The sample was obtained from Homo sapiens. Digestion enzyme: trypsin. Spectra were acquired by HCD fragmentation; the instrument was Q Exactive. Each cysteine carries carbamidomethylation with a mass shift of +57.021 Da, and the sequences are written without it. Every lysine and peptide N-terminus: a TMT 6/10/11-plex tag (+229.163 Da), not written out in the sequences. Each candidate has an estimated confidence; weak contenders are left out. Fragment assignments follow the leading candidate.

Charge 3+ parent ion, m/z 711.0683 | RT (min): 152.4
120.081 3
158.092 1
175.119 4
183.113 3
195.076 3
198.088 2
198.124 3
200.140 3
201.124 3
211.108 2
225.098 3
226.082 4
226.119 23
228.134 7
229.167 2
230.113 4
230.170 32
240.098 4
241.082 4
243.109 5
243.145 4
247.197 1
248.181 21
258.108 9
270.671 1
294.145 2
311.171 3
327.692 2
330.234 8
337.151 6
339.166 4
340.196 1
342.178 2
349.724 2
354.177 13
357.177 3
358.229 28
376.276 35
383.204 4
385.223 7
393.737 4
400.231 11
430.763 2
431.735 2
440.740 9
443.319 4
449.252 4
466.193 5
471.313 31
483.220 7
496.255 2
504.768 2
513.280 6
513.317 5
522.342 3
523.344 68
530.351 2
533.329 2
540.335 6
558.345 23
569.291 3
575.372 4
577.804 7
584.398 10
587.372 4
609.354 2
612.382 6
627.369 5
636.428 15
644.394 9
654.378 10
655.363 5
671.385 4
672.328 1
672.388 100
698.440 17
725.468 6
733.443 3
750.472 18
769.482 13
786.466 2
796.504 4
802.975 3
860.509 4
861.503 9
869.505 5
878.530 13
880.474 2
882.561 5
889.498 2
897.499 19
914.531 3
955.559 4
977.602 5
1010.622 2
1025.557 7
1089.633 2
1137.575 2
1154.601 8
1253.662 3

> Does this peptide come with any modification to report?
Modifications to report: none.

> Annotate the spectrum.
120.081 [Imm-F] | 183.113 [internal LS-H2O] | 198.124 [internal PQ-CO] | 200.140 [internal VQ-CO] | 201.124 [internal LS] | 226.119 [internal PQ] | 228.134 [internal VQ] | 230.113 [internal QE-CO] | 230.170 [whole tag] | 240.098 [internal QE-H2O] | 243.109 [internal QN] | 258.108 [internal QE] | 330.234 [a1+] | 339.166 [internal QEV-H2O] | 342.178 [internal VQN] | 354.177 [internal PQQ] | 357.177 [internal QEV] | 358.229 [b1+] | 376.276 [y1+] | 443.319 [a2+] | 471.313 [b2+] | 483.220 [internal PQQE] | 523.344 [y2+] | 530.351 [a3+] | 540.335 [b3-H2O+] | 558.345 [b3+] | 636.428 [y3+] | 644.394 [a4+] | 654.378 [b4-H2O+] | 655.363 [b4-NH3+] | 672.388 [b4+] | 733.443 [y4-NH3+] | 750.472 [y4+] | 861.503 [y5-NH3+] | 869.505 [a6+] | 878.530 [y5+] | 880.474 [b6-NH3+] | 897.499 [b6+] | 977.602 [y6+] | 1025.557 [b7+] | 1137.575 [b8-NH3+] | 1154.601 [b8+] | 1253.662 [b9+]

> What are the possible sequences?
#1 QLSNPQQEVQNIFK [99%]

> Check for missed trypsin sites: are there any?
No, none.

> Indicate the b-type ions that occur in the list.
b1, b2, b3, b4, b6, b7, b8 and b9.

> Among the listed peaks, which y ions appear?
y1, y2, y3, y4, y5 and y6.

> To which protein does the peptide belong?
AP-2 complex subunit alpha-2 (AP2A2, O94973), residues 843 to 856.